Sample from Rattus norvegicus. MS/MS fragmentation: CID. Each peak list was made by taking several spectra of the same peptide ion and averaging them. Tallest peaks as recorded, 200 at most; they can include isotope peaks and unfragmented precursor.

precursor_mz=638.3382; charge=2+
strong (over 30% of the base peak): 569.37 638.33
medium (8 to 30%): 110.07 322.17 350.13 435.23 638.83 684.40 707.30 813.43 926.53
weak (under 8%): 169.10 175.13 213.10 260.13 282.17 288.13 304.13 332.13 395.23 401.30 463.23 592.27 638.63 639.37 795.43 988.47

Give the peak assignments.
401.30 (y3), 569.37 (y5), 684.40 (y6), 813.43 (y7), 926.53 (y8), 350.13 (b3), 463.23 (b4), 592.27 (b5), 707.30 (b6), 988.47 (b9), 795.43 (y7-18), 332.13 (b3-18), 288.13 (b5-17(2+)), 435.23 (a4), 638.33 (parent(2+)), 169.10 (internal PA), 638.83 (parent(2+)+i)

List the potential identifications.
Q(-17.03)THIEDPALIR (high)

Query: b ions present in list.
b3, b4, b5, b6 and b9.

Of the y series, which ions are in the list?
y3, y5, y6, y7 and y8.

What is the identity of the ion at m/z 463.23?
The peak at m/z 463.23 is assigned to b4, which represents the first 4 residues (QTHI), charge 1+.